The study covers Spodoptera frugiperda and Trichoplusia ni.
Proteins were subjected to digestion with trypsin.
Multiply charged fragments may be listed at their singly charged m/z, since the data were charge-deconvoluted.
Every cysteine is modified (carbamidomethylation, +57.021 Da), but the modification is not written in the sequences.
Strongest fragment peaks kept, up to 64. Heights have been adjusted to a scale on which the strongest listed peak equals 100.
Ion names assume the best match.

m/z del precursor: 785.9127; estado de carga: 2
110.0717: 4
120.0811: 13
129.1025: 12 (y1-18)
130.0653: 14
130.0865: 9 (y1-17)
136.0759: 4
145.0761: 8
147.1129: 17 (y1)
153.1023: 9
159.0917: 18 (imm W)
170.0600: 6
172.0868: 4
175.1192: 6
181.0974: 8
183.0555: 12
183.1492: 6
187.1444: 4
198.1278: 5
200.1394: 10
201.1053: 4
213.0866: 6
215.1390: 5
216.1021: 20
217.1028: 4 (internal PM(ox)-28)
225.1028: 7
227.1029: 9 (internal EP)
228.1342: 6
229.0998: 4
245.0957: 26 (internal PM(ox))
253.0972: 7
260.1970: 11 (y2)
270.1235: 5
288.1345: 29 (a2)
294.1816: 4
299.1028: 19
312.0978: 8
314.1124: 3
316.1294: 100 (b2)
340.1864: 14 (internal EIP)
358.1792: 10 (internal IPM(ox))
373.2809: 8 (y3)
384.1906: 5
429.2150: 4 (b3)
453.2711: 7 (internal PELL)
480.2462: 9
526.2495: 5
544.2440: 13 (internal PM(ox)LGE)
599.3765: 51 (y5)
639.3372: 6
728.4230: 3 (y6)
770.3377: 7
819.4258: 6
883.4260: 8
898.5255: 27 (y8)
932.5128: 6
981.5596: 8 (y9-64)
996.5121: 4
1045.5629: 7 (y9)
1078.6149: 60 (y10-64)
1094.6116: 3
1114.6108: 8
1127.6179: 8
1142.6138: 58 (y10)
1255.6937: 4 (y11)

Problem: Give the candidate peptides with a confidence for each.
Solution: WEIPM(ox)LGEPELLK (0.99)

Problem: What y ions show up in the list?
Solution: y1, y2, y3, y5, y6, y8, y9, y10 and y11.